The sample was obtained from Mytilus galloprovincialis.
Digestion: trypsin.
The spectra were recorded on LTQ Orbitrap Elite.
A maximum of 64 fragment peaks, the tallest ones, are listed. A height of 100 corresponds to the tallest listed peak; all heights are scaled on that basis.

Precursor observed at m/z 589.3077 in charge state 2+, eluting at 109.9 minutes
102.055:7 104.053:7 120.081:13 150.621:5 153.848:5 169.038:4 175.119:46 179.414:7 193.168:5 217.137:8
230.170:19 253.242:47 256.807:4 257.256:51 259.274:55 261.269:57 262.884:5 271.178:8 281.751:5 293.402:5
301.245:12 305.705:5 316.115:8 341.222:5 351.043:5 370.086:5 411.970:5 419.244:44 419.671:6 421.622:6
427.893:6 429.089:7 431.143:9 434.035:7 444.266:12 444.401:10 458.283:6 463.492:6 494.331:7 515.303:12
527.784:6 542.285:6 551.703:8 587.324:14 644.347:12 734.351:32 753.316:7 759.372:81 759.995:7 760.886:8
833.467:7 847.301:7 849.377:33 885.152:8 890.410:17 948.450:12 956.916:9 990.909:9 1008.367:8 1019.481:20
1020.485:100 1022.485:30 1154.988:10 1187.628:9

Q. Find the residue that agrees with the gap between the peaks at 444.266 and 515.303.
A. The step is 71.037; alanine (A) has residue mass 71.037 and matches it.

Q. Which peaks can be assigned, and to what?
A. [(175.119, "y1 +R"), (419.244, "y3 +ML"), (734.351, "y6 +AED"), (849.377, "y7 +D"), (444.266, "b2 +(tmt)-VD"), (515.303, "b3 +A"), (644.347, "b4 +E"), (759.372, "b5 +D"), (890.410, "b6 +M"), (271.178, "y2-NH3"), (301.245, "a1"), (316.115, "int. DAE"), (431.143, "int. DAED"), (102.055, "imm E"), (104.053, "imm M"), (230.170, "tag ion")]

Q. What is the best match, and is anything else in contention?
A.
1. (tmt)-VDAEDMLR: very strong, 99%